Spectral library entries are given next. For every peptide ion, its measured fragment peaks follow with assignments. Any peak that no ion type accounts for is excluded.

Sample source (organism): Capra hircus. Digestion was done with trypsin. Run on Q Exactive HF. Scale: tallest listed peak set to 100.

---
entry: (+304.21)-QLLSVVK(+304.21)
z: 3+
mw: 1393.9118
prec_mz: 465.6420
peaks:
- mz: 101.07
  intensity: 10.5
  ion: "immonium Q"
- mz: 183.11
  intensity: 4.5
  ion: "int. LS-H2O"
- mz: 187.11
  intensity: 4.6
  ion: "int. SV"
- mz: 201.12
  intensity: 2.7
  ion: "int. LS"
- mz: 405.28
  intensity: 7.7
  ion: "a1"
- mz: 433.27
  intensity: 100.0
  ion: "b1"
- mz: 451.31
  intensity: 58.8
  ion: "y1"
- mz: 518.36
  intensity: 11.8
  ion: "a2"
- mz: 529.33
  intensity: 2.3
  ion: "b2-NH3"
- mz: 546.35
  intensity: 44.7
  ion: "b2"
- mz: 550.38
  intensity: 28.0
  ion: "y2"
- mz: 631.44
  intensity: 2.5
  ion: "a3"
- mz: 649.45
  intensity: 4.3
  ion: "y3"
- mz: 659.43
  intensity: 10.6
  ion: "b3"
- mz: 718.48
  intensity: 2.6
  ion: "y4-H2O"
- mz: 728.46
  intensity: 23.4
  ion: "b4-H2O"
- mz: 736.49
  intensity: 6.0
  ion: "y4"
- mz: 746.47
  intensity: 11.0
  ion: "b4"
Match probability: 99%

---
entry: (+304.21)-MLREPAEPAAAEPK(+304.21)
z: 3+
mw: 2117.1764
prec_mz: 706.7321
peaks:
- mz: 102.06
  intensity: 25.9
  ion: "immonium E"
- mz: 274.69
  intensity: 31.7
  ion: "y2^2+"
- mz: 436.25
  intensity: 23.4
  ion: "b1"
- mz: 451.32
  intensity: 54.5
  ion: "y1"
- mz: 501.79
  intensity: 14.6
  ion: "b6^2+"
- mz: 548.37
  intensity: 100.0
  ion: "y2"
- mz: 566.31
  intensity: 65.5
  ion: "b7^2+"
- mz: 614.84
  intensity: 55.3
  ion: "b8^2+"
- mz: 650.36
  intensity: 45.1
  ion: "b9^2+"
- mz: 650.86
  intensity: 61.7
  ion: "b9^2+ M+1"
- mz: 685.88
  intensity: 34.6
  ion: "b10^2+"
- mz: 686.38
  intensity: 41.6
  ion: "b10^2+ M+1"
- mz: 688.40
  intensity: 14.8
  ion: "b3-NH3"
- mz: 817.46
  intensity: 24.4
  ion: "b4-NH3"
- mz: 834.47
  intensity: 17.3
  ion: "b4"
- mz: 1103.62
  intensity: 19.9
  ion: "a7"
- mz: 1131.62
  intensity: 31.3
  ion: "b7"
- mz: 1132.62
  intensity: 33.4
  ion: "b7 M+1"
Match probability: 99%

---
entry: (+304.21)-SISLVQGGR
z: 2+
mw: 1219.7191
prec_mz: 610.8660
peaks:
- mz: 101.07
  intensity: 23.2
  ion: "immonium Q"
- mz: 112.09
  intensity: 26.8
  ion: "immonium R-NH3"
- mz: 158.09
  intensity: 51.0
  ion: "y1-NH3"
- mz: 175.12
  intensity: 60.6
  ion: "y1"
- mz: 272.14
  intensity: 24.9
  ion: "y3-NH3"
- mz: 289.16
  intensity: 29.7
  ion: "y3"
- mz: 392.24
  intensity: 68.9
  ion: "b1"
- mz: 400.19
  intensity: 35.1
  ion: "y4-NH3"
- mz: 417.22
  intensity: 36.7
  ion: "y4"
- mz: 477.34
  intensity: 10.6
  ion: "a2"
- mz: 499.26
  intensity: 10.3
  ion: "y5-NH3"
- mz: 505.33
  intensity: 23.0
  ion: "b2"
- mz: 516.29
  intensity: 38.6
  ion: "y5"
- mz: 574.35
  intensity: 39.2
  ion: "b3-H2O"
- mz: 592.36
  intensity: 54.2
  ion: "b3"
- mz: 601.86
  intensity: 18.6
  ion: "precursor-H2O^2+"
- mz: 629.37
  intensity: 26.0
  ion: "y6"
- mz: 677.45
  intensity: 13.7
  ion: "a4"
- mz: 687.43
  intensity: 25.5
  ion: "b4-H2O"
- mz: 705.44
  intensity: 47.4
  ion: "b4"
- mz: 716.41
  intensity: 100.0
  ion: "y7"
- mz: 804.51
  intensity: 18.5
  ion: "b5"
- mz: 829.49
  intensity: 64.1
  ion: "y8"
Match probability: 99%

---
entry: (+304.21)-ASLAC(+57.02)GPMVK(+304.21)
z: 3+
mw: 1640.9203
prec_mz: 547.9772
peaks:
- mz: 104.05
  intensity: 4.2
  ion: "immonium M"
- mz: 133.04
  intensity: 16.5
  ion: "immonium C(cam)"
- mz: 305.21
  intensity: 32.3
  ion: "tag ion"
- mz: 376.24
  intensity: 23.6
  ion: "b1"
- mz: 389.74
  intensity: 3.9
  ion: "y4^2+"
- mz: 445.27
  intensity: 18.9
  ion: "b2-H2O"
- mz: 451.31
  intensity: 100.0
  ion: "y1"
- mz: 463.28
  intensity: 32.5
  ion: "b2"
- mz: 550.38
  intensity: 23.6
  ion: "y2"
- mz: 558.35
  intensity: 9.6
  ion: "b3-H2O"
- mz: 576.36
  intensity: 27.5
  ion: "b3"
- mz: 647.40
  intensity: 17.2
  ion: "b4"
- mz: 681.42
  intensity: 7.4
  ion: "y3"
- mz: 864.45
  intensity: 21.4
  ion: "b6"
Match probability: 99%

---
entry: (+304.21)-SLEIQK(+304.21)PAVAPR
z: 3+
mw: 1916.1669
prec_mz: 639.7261
peaks:
- mz: 101.07
  intensity: 15.5
  ion: "immonium Q"
- mz: 112.09
  intensity: 7.9
  ion: "immonium R-NH3"
- mz: 175.12
  intensity: 15.5
  ion: "y1"
- mz: 255.15
  intensity: 29.9
  ion: "y2-NH3"
- mz: 272.17
  intensity: 14.3
  ion: "y2"
- mz: 305.21
  intensity: 21.8
  ion: "tag ion"
- mz: 326.18
  intensity: 9.6
  ion: "y3-NH3"
- mz: 339.20
  intensity: 12.1
  ion: "int. PAVA"
- mz: 392.24
  intensity: 23.3
  ion: "b1"
- mz: 487.32
  intensity: 9.4
  ion: "b2-H2O"
- mz: 505.32
  intensity: 19.0
  ion: "b2"
- mz: 610.37
  intensity: 100.0
  ion: "y6"
- mz: 634.37
  intensity: 45.3
  ion: "b3"
- mz: 654.40
  intensity: 10.8
  ion: "b6^2+"
- mz: 747.45
  intensity: 17.3
  ion: "b4"
- mz: 875.51
  intensity: 14.3
  ion: "b5"
Match probability: 99%

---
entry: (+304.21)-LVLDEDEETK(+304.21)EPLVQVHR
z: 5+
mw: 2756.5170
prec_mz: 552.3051
peaks:
- mz: 102.05
  intensity: 24.9
  ion: "immonium E"
- mz: 110.07
  intensity: 100.0
  ion: "immonium H"
- mz: 175.12
  intensity: 34.6
  ion: "y1"
- mz: 312.18
  intensity: 8.6
  ion: "y2"
- mz: 360.11
  intensity: 6.3
  ion: "int. DED"
- mz: 390.30
  intensity: 6.6
  ion: "a1"
- mz: 411.25
  intensity: 9.5
  ion: "y3"
- mz: 418.29
  intensity: 87.6
  ion: "b1"
- mz: 424.76
  intensity: 6.1
  ion: "y7^2+"
- mz: 489.37
  intensity: 6.6
  ion: "a2"
- mz: 517.36
  intensity: 37.8
  ion: "b2"
- mz: 539.31
  intensity: 16.2
  ion: "y4"
- mz: 638.38
  intensity: 21.1
  ion: "y5"
- mz: 751.46
  intensity: 8.3
  ion: "y6"
- mz: 848.51
  intensity: 48.5
  ion: "y7"
- mz: 977.56
  intensity: 8.5
  ion: "y8"
Match probability: 99%